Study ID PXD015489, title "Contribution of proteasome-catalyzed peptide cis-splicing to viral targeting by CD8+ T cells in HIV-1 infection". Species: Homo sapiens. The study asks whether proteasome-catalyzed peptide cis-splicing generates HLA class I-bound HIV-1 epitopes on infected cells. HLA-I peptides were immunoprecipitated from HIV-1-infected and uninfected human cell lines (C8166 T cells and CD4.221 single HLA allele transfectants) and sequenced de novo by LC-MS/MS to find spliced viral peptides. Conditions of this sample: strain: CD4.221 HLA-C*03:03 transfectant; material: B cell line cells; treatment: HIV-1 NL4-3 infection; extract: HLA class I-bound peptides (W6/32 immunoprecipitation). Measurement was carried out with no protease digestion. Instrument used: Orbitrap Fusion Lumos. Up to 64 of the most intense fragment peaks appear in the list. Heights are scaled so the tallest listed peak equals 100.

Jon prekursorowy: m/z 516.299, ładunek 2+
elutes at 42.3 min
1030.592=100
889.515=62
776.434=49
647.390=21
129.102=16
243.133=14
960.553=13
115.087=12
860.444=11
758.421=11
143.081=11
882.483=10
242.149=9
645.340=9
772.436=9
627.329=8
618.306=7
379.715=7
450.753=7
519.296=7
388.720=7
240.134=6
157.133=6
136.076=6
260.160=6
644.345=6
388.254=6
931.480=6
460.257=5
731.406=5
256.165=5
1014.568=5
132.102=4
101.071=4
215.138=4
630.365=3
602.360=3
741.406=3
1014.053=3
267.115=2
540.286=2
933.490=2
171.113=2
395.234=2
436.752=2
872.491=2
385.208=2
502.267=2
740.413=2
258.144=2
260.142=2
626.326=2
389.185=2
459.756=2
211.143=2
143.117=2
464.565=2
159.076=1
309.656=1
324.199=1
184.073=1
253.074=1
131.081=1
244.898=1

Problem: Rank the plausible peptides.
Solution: {"AAIEKMKQL": "99%"}

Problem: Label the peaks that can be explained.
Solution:
101.071  Imm-Q
115.087  a2
132.102  y1
143.081  b2
240.134  internal EK-H2O
242.149  y2-H2O
243.133  y2-NH3
256.165  b3
258.144  internal EK
260.142  internal KM
260.160  y2
324.199  y5 2+
379.715  y6-H2O 2+
385.208  b4
388.254  y3
388.720  y6 2+
389.185  internal EKM
436.752  y7-NH3 2+
450.753  b8 2+
502.267  y4-NH3
519.296  y4
626.326  b6-H2O
630.365  y5-NH3
644.345  b6
647.390  y5
758.421  y6-H2O
772.436  b7
776.434  y6
872.491  y7-NH3
882.483  b8-H2O
889.515  y7
960.553  y8
Probably mixed in: VAEENTRVL (2+, m/z 515.78): b2 171.113, y5 602.360, y6 731.406, y7 860.444, y8 931.480